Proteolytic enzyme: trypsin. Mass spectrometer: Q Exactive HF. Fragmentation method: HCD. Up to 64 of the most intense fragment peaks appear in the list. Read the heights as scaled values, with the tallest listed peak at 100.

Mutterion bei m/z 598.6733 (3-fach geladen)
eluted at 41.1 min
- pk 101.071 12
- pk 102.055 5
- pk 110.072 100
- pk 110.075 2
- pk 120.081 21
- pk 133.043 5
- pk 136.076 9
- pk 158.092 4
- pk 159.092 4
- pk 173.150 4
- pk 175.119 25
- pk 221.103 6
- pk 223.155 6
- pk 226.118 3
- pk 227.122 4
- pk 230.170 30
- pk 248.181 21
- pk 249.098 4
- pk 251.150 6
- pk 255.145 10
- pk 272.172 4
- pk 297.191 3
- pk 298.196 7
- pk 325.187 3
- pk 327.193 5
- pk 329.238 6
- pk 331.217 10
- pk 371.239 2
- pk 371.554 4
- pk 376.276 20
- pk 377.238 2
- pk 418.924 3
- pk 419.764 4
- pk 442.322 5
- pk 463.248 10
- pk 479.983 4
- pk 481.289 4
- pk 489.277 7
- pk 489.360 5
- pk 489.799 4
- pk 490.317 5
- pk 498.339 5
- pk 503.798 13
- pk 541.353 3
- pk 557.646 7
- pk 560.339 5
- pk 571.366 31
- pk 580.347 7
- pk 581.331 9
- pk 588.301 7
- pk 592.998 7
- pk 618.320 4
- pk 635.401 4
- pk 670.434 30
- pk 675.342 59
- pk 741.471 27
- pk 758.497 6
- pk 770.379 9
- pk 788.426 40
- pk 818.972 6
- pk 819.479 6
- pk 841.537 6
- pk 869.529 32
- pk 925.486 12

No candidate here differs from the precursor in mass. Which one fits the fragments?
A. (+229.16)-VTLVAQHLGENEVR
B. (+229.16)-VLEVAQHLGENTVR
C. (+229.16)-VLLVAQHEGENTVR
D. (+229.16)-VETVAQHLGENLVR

It's B: (+229.16)-VLEVAQHLGENTVR. Totals of matched b and y ions: 4 for A, 15 for B, 7 for C and 2 for D.

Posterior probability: 99%
Annotated peaks:
y1: 175.119
y4: 489.277
y5: 618.320
y6: 675.342
y7: 788.426
y8: 925.486
y8^2: 463.248
b1: 329.238
b2: 442.322
b3: 571.366
b4: 670.434
b5: 741.471
b6: 869.529
b7^2: 503.798
b8^2: 560.339
y1-NH3: 158.092
a6: 841.537
precursor-NH3^3: 592.998
internal HL-CO: 223.155
internal HL: 251.150
Imm-Q: 101.071
Imm-E: 102.055
Imm-H: 110.072
whole tag: 230.170